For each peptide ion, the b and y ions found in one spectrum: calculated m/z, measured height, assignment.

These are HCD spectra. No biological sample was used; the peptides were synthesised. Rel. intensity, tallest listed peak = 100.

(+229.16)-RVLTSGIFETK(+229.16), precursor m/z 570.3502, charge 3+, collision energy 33
193.639 : 2.0 <b1^2+>
239.165 : 3.0 <y2^2+>
243.174 : 2.0 <b2^2+>
299.716 : 1.0 <b3^2+>
350.239 : 4.0 <b4^2+>
376.276 : 41.0 <y1>
377.221 : 5.0 <y4^2+>
386.271 : 2.0 <b1>
393.755 : 4.0 <b5^2+>
422.266 : 38.0 <b6^2+>
477.323 : 100.0 <y2>
478.808 : 56.0 <b7^2+>
552.342 : 36.0 <b8^2+>
606.366 : 71.0 <y3>
616.864 : 30.0 <b9^2+>
667.388 : 5.0 <b10^2+>
699.471 : 3.0 <b4>
753.434 : 55.0 <y4>
843.525 : 18.0 <b6>
923.540 : 3.0 <y6>
956.609 : 22.0 <b7>
1010.572 : 2.0 <y7>
1103.677 : 3.0 <b8>
1232.720 : 2.0 <b9>

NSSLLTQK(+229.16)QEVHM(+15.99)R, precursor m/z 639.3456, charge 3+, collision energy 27
175.119 : 11.0 <y1>
202.082 : 36.0 <b2>
289.114 : 10.0 <b3>
322.154 : 5.0 <y2>
402.198 : 12.0 <b4>
459.213 : 14.0 <y3>
515.282 : 8.0 <b5>
551.327 : 10.0 <b8^2+>
558.282 : 8.0 <y4>
586.824 : 20.0 <y7^2+>
615.356 : 8.0 <b9^2+>
650.853 : 35.0 <y8^2+>
687.324 : 7.0 <y5>
701.377 : 100.0 <y9^2+>
757.919 : 74.0 <y10^2+>
814.461 : 37.0 <y11^2+>
815.383 : 9.0 <y6>
857.977 : 58.0 <y12^2+>

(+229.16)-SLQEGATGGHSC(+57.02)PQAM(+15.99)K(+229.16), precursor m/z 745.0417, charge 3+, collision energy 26
376.276 : 22.0 <y1>
410.233 : 23.0 <y5^2+>
490.249 : 7.0 <y6^2+>
523.311 : 8.0 <y2>
533.765 : 5.0 <y7^2+>
584.301 : 45.0 <b10^2+>
594.348 : 13.0 <y3>
602.294 : 11.0 <y8^2+>
627.817 : 37.0 <b11^2+>
630.805 : 6.0 <y9^2+>
659.316 : 11.0 <y10^2+>
687.387 : 9.0 <b4>
707.833 : 100.0 <b12^2+>
709.840 : 8.0 <y11^2+>
773.869 : 11.0 <y13^2+>
815.446 : 4.0 <b6>
819.460 : 90.0 <y5>
855.907 : 10.0 <b15^2+>
902.419 : 3.0 <y15^2+>
916.494 : 6.0 <b7>
929.425 : 13.0 <b16^2+>
979.490 : 16.0 <y6>
1030.537 : 19.0 <b9>
1066.522 : 19.0 <y7>
1167.596 : 7.0 <b10>
1414.658 : 7.0 <b12>

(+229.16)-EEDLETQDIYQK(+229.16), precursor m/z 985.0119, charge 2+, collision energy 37
359.213 : 31.0 <b1>
376.276 : 49.0 <y1>
488.255 : 21.0 <b2>
504.334 : 32.0 <y2>
512.287 : 2.0 <y6^2+>
603.282 : 100.0 <b3>
667.398 : 35.0 <y3>
716.366 : 22.0 <b4>
780.482 : 24.0 <y4>
845.409 : 33.0 <b5>
895.509 : 10.0 <y5>
946.457 : 9.0 <b6>
1023.567 : 4.0 <y6>
1074.515 : 6.0 <b7>
1124.615 : 6.0 <y7>
1189.542 : 31.0 <b8>
1253.657 : 2.0 <y8>
1302.626 : 5.0 <b9>
1366.742 : 3.0 <y9>
1465.690 : 3.0 <b10>
1593.748 : 1.0 <b11>

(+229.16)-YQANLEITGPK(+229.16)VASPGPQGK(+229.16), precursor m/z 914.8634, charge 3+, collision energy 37
329.708 : 7.0 <y4^2+>
376.276 : 16.0 <y1>
393.234 : 32.0 <b1>
406.745 : 12.0 <y6^2+>
433.297 : 27.0 <y2>
521.292 : 28.0 <b2>
592.329 : 18.0 <b3>
658.409 : 22.0 <y4>
706.372 : 28.0 <b4>
715.430 : 20.0 <y5>
762.469 : 21.0 <y11^2+>
790.980 : 27.0 <y12^2+>
812.483 : 100.0 <y6>
819.456 : 18.0 <b5>
837.485 : 46.0 <b11^2+>
841.504 : 19.0 <y13^2+>
887.019 : 27.0 <b12^2+>
898.046 : 13.0 <y14^2+>
899.515 : 34.0 <y7>
922.538 : 38.0 <b13^2+>
948.499 : 46.0 <b6>
962.567 : 7.0 <y15^2+>
966.054 : 32.0 <b14^2+>
970.552 : 22.0 <y8>
1043.091 : 9.0 <b16^2+>
1061.583 : 18.0 <b7>
1069.620 : 10.0 <y9>
1155.646 : 5.0 <b18^2+>
1162.631 : 16.0 <b8>
1175.678 : 4.0 <y19^2+>
1219.652 : 6.0 <b9>
1523.931 : 4.0 <y11>